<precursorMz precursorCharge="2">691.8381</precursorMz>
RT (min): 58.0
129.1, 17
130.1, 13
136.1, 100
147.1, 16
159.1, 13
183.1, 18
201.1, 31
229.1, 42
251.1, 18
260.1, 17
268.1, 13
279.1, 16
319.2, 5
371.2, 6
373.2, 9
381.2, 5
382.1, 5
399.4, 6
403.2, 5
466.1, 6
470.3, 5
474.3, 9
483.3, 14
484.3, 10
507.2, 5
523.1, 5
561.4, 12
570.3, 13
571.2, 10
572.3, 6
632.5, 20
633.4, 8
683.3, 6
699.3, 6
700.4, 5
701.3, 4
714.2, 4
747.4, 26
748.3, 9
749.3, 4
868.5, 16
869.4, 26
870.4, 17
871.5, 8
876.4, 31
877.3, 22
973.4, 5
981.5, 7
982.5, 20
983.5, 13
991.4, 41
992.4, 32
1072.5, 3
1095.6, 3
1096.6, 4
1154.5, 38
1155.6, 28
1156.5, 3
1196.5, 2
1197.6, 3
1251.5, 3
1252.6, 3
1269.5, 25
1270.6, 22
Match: LDYDEDASTLLK (very strong)
Mods: none | Mass error: +0.3 ppm | Cleavages seen: 11 of 11 | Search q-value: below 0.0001 | Source protein: MGC78939 protein (st13.S, Q6DEC8) | Location: 209-220 | Precursor neutral mass: 1381.662 Da | Order not fixed by the main ion series: none
Assigned peaks: Y immonium 136.1 | b2 229.1 | y9 991.4 | y10 1154.5 | y9 M+1 992.4 | a2 201.1 | y8 876.4 | y10 M+1 1155.6 | y7 747.4 | y11 1269.5 | y8 M+1 877.3 | y11 M+1 1270.6 | y6 632.5 | y1-H2O 129.1 | y2 260.1 | y1 147.1 | y5 561.4 | y7 M+1 748.3 | y3 373.2 | y4 474.3 | y6 M+1 633.4 | y9-H2O 973.4 | b4 507.2 | y11-NH3 1252.6 | y11-H2O 1251.5

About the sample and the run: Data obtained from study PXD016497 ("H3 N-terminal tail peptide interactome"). Sample source (organism): Xenopus laevis. The peptides come from proteins digested with trypsin. The instrument in this experiment was Orbitrap Fusion; ions were fragmented by HCD. MS2 resolution: low (0.5 m/z tolerance).